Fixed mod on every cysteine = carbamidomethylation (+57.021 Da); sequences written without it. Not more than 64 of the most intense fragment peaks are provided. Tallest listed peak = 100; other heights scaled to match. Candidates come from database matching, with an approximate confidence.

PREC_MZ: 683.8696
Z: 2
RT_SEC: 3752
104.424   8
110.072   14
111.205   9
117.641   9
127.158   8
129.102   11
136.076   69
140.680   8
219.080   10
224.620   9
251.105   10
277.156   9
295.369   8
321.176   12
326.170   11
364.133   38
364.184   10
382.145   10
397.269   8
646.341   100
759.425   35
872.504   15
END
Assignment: MSYLLLPLDSSK [99%]
PTMs: none
Precursor error: +2.4 ppm
Intensity explained: 81%
Cleavages seen: 6 of 11
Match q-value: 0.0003
From protein: Myotubularin-related protein 5 (SBF1, O95248)
Location: 765-776
Organism: Homo sapiens
Precursor neutral mass: 1365.725 Da
Order not fixed by the main ion series: M1-S2, P7-D9, S10-K12
Identified fragments:
| m/z | ion |
|---|---|
| 646.341 | y6 |
| 136.076 | Imm-Y |
| 364.133 | b3-H2O |
| 759.425 | y7 |
| 872.504 | y8 |
| 321.176 | y3 |
| 326.170 | internal PLD |
| 129.102 | y1-H2O |
| 364.184 | internal SYL |
| 219.080 | b2 |
| 251.105 | internal SY |
| 382.145 | b3 |
| 277.156 | internal YL |

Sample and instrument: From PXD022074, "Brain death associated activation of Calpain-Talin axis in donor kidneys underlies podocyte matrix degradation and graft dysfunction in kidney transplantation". organism=Homo sapiens. The sample: run type: fraction series; material: kidney cortex biopsy, pooled; fraction: gel slice 05. The protease here was trypsin. Mass spectrometer used: Q Exactive HF.